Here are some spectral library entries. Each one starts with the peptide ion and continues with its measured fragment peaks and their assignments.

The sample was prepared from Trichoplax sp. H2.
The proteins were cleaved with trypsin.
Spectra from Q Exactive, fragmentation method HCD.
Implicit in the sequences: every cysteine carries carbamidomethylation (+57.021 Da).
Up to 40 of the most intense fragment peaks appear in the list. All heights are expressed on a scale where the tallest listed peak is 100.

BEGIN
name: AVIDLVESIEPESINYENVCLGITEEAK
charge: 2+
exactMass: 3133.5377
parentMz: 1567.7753
peak_mz | INTENSITY | ion
---: | ---: | ---:
218.148 | 9 | y2+
229.116 | 22 | int(ID)
328.186 | 12 | int(VID)
342.201 | 13 | int(IDL)
353.216 | 10 | 
399.222 | 68 | b4+
441.269 | 13 | int(VIDL)
466.300 | 10 | 
476.232 | 22 | y4+
482.258 | 14 | 
484.311 | 21 | a5+
498.289 | 35 | 
512.306 | 77 | b5+
528.260 | 22 | 
577.281 | 56 | y5+
581.326 | 34 | 
611.378 | 46 | b6+
641.344 | 12 | 
694.407 | 25 | 
710.369 | 10 | 
728.383 | 12 | 
740.414 | 36 | b7+
747.381 | 47 | y7+
793.476 | 12 | 
809.433 | 36 | b8-H2O+
823.457 | 10 | 
827.441 | 24 | b8+
860.467 | 21 | y8+
922.515 | 24 | b9-H2O+
1020.497 | 62 | y9+
1069.575 | 11 | b10+
1233.609 | 34 | y11+
1362.646 | 25 | y12+
1525.730 | 10 | y13+
1639.767 | 27 | y14+
1640.738 | 11 | 
2065.969 | 100 | y18+
2066.942 | 84 | 
2194.968 | 28 | 
2195.999 | 37 | 
END
Estimated confidence: 99%